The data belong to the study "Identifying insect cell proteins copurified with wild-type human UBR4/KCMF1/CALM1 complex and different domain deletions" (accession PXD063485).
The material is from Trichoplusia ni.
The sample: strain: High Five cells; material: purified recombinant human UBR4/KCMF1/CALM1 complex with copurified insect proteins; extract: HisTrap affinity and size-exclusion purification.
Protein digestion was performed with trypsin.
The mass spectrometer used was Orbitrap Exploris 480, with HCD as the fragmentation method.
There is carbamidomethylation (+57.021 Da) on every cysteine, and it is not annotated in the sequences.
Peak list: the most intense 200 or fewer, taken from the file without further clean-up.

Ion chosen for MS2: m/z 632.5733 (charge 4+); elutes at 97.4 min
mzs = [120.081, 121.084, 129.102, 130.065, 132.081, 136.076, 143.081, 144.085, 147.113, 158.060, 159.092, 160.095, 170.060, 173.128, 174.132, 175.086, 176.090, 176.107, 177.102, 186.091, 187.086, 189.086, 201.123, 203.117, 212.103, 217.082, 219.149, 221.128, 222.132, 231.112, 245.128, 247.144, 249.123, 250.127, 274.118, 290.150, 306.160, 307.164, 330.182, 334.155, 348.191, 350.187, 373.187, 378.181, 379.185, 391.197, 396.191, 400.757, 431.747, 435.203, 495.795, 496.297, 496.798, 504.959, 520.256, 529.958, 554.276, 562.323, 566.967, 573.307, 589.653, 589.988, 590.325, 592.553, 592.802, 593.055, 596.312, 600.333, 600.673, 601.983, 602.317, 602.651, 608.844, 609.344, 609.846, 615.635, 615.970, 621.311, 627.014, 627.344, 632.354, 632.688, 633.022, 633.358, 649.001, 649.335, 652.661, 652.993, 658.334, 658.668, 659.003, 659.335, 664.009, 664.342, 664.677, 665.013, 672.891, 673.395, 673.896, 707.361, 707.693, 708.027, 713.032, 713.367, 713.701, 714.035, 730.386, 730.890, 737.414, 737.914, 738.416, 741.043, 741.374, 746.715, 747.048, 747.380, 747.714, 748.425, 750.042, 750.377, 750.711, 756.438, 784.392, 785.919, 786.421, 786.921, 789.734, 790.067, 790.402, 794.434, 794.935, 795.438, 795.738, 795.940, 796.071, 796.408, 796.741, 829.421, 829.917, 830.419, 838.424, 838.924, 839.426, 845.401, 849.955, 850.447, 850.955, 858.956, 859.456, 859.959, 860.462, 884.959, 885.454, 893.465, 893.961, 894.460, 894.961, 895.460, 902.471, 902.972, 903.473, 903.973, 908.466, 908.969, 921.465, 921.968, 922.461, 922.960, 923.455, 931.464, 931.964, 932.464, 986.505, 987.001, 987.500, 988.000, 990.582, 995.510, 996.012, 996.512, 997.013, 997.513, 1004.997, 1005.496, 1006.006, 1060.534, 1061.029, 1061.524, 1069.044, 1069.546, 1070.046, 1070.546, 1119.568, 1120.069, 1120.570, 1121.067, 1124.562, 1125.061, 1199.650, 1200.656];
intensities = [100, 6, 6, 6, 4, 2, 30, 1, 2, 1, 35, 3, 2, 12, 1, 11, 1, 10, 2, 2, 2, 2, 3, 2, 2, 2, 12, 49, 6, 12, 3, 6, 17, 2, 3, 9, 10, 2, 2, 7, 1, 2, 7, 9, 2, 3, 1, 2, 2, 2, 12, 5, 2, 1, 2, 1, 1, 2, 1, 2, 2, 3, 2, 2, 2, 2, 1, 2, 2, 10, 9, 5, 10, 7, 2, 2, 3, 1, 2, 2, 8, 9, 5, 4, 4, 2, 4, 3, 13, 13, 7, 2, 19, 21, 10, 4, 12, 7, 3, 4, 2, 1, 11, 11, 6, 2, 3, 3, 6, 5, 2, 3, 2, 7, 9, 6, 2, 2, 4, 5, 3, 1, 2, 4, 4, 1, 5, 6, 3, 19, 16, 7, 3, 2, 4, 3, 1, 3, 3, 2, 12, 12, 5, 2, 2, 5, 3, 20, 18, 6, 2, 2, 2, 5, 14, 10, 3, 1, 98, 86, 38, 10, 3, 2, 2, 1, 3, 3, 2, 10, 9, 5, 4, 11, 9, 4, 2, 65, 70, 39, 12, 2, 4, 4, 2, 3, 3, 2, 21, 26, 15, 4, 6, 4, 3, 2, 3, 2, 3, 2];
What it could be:
1. [Carbamyl]-VFTFWSENEKPEVRRFGVEK | 85%
2. none of these | 15%
Modifications: carbamylation on the N-terminus | Elemental formula: C116H171N31O33 | Calculated monoisotopic mass: 2526.2656 Da | Mass error: -0.6 ppm | Matched intensity: 78% | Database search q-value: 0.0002 | Protein: Sequestosome-1-like isoform X1 (LOC113496361, A0A7E5VT66) | Taxon: Trichoplusia ni | Precursor neutral mass: 2526.264 Da
Peak assignments:
* 120.08 = F immonium
* 121.08 = F immonium isotope
* 129.10 = y1-H2O
* 143.08 = b1
* 144.09 = b1 isotope
* 147.11 = y1
* 159.09 = W immonium
* 160.10 = W immonium isotope
* 189.09 = int(SE-CO)
* 217.08 = int(SE)
* 221.13 = int(FT-CO)
* 222.13 = int(FT-CO) isotope
* 231.11 = int(FT-H2O)
* 249.12 = int(FT)
* 250.13 = int(FT) isotope
* 274.12 = int(WS)
* 290.15 = b2
* 306.16 = int(FW-CO)
* 307.16 = int(FW-CO) isotope
* 334.16 = int(FW)
* 373.19 = b3-H2O
* 378.18 = int(FTF-H2O)
* 379.19 = int(FTF-H2O) isotope
* 391.20 = b3
* 396.19 = int(FTF)
* 435.20 = int(TFW)
* 495.80 = y8++
* 496.30 = y8++ isotope
* 496.80 = y8++ 2nd isotope
* 520.26 = b4-H2O
* 529.96 = y13+++
* 600.33 = y10-NH3++
* 601.98 = y15+++
* 602.32 = y15+++ isotope
* 602.65 = y15+++ 2nd isotope
* 608.84 = y10++
* 609.34 = y10++ isotope
* 609.85 = y10++ 2nd isotope
* 664.01 = y16+++
* 664.34 = y16+++ isotope
* 664.68 = y16+++ 2nd isotope
* 665.01 = y16+++ 3rd isotope
* 672.89 = y11++
* 673.40 = y11++ isotope
* 673.90 = y11++ 2nd isotope
* 713.03 = y17+++
* 713.37 = y17+++ isotope
* 713.70 = y17+++ 2nd isotope
* 714.04 = y17+++ 3rd isotope
* 737.41 = y12++
* 737.91 = y12++ isotope
* 738.42 = y12++ 2nd isotope
* 746.72 = y18+++
* 747.05 = y18+++ isotope
* 747.38 = y18+++ 2nd isotope
* 747.71 = y18+++ 3rd isotope
* 785.92 = y13-NH3++
* 786.42 = y13-NH3++ isotope
* 786.92 = y13-NH3++ 2nd isotope
* 794.43 = y13++
* 794.94 = y13++ isotope
* 795.44 = y13++ 2nd isotope
* 795.74 = y19+++
* 795.94 = y13++ 3rd isotope
* 796.07 = y19+++ isotope
* 796.41 = y19+++ 2nd isotope
* 796.74 = y19+++ 3rd isotope
* 849.96 = y14-H2O++
* 850.45 = y14-NH3++
* 850.96 = y14-NH3++ isotope
* 858.96 = y14++
* 859.46 = y14++ isotope
* 859.96 = y14++ 2nd isotope
* 860.46 = y14++ 3rd isotope
* 893.47 = y15-H2O++
* 893.96 = y15-NH3++
* 894.46 = y15-NH3++ isotope
* 894.96 = y15-NH3++ 2nd isotope
* 895.46 = y15-NH3++ 3rd isotope
* 902.47 = y15++
* 902.97 = y15++ isotope
* 903.47 = y15++ 2nd isotope
* 903.97 = y15++ 3rd isotope
* 986.51 = y16-H2O++
* 987.00 = y16-NH3++
* 987.50 = y16-NH3++ isotope
* 988.00 = y16-NH3++ 2nd isotope
* 990.58 = y8
* 995.51 = y16++
* 996.01 = y16++ isotope
* 996.51 = y16++ 2nd isotope
* 997.01 = y16++ 3rd isotope
* 1060.53 = y17-NH3++
* 1061.03 = y17-NH3++ isotope
* 1061.52 = y17-NH3++ 2nd isotope
* 1069.04 = y17++
* 1069.55 = y17++ isotope
* 1070.05 = y17++ 2nd isotope
* 1070.55 = y17++ 3rd isotope
* 1119.57 = y18++
* 1120.07 = y18++ isotope
* 1120.57 = y18++ 2nd isotope
* 1121.07 = y18++ 3rd isotope
* 1199.65 = y10-NH3
* 1200.66 = y10-NH3 isotope